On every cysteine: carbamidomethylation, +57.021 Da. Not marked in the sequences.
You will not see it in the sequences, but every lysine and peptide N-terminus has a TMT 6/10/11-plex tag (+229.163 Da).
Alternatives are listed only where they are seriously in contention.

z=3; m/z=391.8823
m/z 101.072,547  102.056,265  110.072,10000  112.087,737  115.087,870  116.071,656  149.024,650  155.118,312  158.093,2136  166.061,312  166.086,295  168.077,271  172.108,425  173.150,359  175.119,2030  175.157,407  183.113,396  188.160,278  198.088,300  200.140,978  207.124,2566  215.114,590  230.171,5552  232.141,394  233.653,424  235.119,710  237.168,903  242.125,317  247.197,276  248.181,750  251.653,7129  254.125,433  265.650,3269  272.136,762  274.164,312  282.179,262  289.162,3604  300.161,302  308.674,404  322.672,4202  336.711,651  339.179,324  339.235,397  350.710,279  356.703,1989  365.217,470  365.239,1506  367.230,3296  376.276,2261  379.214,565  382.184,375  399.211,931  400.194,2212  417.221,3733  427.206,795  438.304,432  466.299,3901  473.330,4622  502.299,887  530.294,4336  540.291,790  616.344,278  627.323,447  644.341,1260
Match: YHNIQGGR
Match confidence: near certain
Elemental formula: C48[13C]4H81N16[15N]O14
Theoretical neutral mass: 1172.6253 Da
Mass error: -0.2 ppm
Cleavages seen: 6 of 7
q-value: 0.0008
Species: Oreochromis niloticus
Assigned peaks:
| m/z | ion |
|---|---|
| 101.072 | Imm-Q |
| 110.072 | Imm-H |
| 112.087 | Imm-R-17 |
| 158.093 | y1-17 |
| 175.119 | y1 |
| 215.114 | y2-17 |
| 230.171 | intact tag |
| 232.141 | y2 |
| 265.650 | b2(2+) |
| 272.136 | y3-17 |
| 289.162 | y3 |
| 322.672 | b3(2+) |
| 365.239 | a1 |
| 379.214 | b4(2+) |
| 399.211 | y4-18 |
| 400.194 | y4-17 |
| 417.221 | y4 |
| 502.299 | a2 |
| 530.294 | b2 |
| 616.344 | a3 |
| 627.323 | y6-17 |
| 644.341 | b3 |

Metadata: The sample originates from Oreochromis niloticus niloticus. Conditions of this sample: fraction: 5. The peptides result from digestion with trypsin. Setup: Q Exactive, HCD.